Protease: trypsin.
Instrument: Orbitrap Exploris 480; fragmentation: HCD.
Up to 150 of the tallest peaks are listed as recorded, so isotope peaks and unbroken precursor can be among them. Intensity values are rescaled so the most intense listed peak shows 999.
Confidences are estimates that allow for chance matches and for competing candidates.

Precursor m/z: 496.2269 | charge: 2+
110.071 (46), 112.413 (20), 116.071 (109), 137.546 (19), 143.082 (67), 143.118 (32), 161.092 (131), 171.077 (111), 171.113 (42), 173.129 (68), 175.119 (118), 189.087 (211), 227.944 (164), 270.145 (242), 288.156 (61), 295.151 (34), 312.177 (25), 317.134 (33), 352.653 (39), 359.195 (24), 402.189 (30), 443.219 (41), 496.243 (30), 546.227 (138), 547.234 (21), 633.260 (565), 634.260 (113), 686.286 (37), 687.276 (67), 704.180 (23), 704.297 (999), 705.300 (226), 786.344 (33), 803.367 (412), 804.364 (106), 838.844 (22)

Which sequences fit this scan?
  STVASCMHR (confidence 0.99)

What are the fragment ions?
y1 (175.119), y2 (312.177), y3 (443.219), y4 (546.227), y5 (633.260), y5 2+ (317.134), y6 (704.297), y6 2+ (352.653), y7 (803.367), y7 2+ (402.189), b2 (189.087), b3 (288.156), b4 (359.195), y2-NH3 (295.151), y6-H2O (686.286), y6-NH3 (687.276), y7-NH3 (786.344), b2-H2O (171.077), b3-H2O (270.145), a2 (161.092), int. VA-CO (143.118), int. VA (171.113), H immonium (110.071), y4 M+1 (547.234), y5 M+1 (634.260), y6 M+1 (705.300), y7 M+1 (804.364)

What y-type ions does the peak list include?
y1, y2, y3, y4, y5, y6 and y7.

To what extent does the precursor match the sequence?
The m/z calculates to 496.2260, so the error is +1.7 ppm.

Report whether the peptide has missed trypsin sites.
No missed cleavages.

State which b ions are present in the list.
b2, b3 and b4.